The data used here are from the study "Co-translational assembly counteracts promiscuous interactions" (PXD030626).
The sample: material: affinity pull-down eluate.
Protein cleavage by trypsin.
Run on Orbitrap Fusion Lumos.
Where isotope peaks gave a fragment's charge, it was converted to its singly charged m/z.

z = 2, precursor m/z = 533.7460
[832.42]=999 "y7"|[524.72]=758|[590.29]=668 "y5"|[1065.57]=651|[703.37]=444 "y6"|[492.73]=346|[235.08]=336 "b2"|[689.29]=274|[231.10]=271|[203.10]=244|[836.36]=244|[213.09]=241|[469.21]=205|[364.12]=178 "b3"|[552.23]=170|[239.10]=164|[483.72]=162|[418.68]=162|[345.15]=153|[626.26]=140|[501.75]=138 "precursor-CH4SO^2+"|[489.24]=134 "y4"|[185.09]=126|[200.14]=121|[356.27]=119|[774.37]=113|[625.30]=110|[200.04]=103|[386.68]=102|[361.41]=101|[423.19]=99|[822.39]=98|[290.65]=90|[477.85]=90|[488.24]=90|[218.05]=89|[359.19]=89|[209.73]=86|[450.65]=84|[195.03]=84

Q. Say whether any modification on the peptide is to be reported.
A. Yes. Modification list: oxidation on M2.

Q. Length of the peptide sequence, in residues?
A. Number of residues: 9.

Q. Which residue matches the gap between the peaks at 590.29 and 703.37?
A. A difference of 113.08 is observed; it matches leucine or isoleucine (L/I), residue mass 113.08.

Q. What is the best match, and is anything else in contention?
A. SM[Oxidation]ELTANER
Confidence: 99%

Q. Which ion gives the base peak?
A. Assignment for m/z 832.42: y7, i.e. the last 7 residues (ELTANER), charge 1+.

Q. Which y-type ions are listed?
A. y4, y5, y6 and y7.